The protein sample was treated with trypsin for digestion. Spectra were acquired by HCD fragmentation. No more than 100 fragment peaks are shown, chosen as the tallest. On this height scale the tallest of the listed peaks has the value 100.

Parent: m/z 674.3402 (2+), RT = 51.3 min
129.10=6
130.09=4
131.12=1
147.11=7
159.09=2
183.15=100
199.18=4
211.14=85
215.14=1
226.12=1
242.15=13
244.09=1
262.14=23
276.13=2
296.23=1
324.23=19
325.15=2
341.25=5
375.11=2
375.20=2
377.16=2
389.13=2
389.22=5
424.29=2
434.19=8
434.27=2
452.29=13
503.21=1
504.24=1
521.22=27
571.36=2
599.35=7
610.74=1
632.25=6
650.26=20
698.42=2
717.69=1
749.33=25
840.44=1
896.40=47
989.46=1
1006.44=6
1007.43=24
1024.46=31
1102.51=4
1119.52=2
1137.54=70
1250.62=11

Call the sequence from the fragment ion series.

The precursor, m/z 674.3402 with charge state 2+, has neutral mass 1346.666 Da.

The y series is read from the C-terminus and starts from water plus a proton (19.018):
y1 147.11: +128.09 = K
y2 262.14: +115.03 = D
y3 377.16: +115.02 = D
y4 434.19: +57.03 = G
y5 521.22: +87.03 = S
y6 650.26: +129.04 = E
y7 749.33: +99.07 = V
y8 896.40: +147.07 = F
y9 1024.46: +128.06 = Q
y10 1137.54: +113.08 = L/I
y11 1250.62: +113.08 = L/I
End of the y ladder to MH+: 97.05 = P

Here is the b series, read from the N-terminus and starting from a proton (1.007):
b2 211.14: +210.13 = a gap that may be L/I + P (this step gives no order)
b3 324.23: +113.09 = L/I
b4 452.29: +128.06 = Q
b5 599.35: +147.06 = F
b6 698.42: +99.07 = V

Spectrum assigned to PIIQFVESGDDK (calc. 1346.672 Da). The masses do not tell L from I, so that choice is not read from the ladders.

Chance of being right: 99%
Ions assigned:
- 147.11: y1
- 262.14: y2
- 377.16: y3
- 434.19: y4
- 521.22: y5
- 650.26: y6
- 749.33: y7
- 896.40: y8
- 1024.46: y9
- 1137.54: y10
- 1250.62: y11
- 211.14: b2
- 324.23: b3
- 452.29: b4
- 599.35: b5
- 698.42: b6
- 129.10: y1-H2O
- 130.09: y1-NH3
- 503.21: y5-H2O
- 632.25: y6-H2O
- 1006.44: y9-H2O
- 1007.43: y9-NH3
- 434.27: b4-H2O
- 183.15: a2
- 296.23: a3
- 424.29: a4
- 571.36: a5
- 242.15: internal IQ
- 276.13: internal QF
- 375.11: internal SGDD
- 375.20: internal QFV
- 389.13: internal ESGD
- 389.22: internal IQF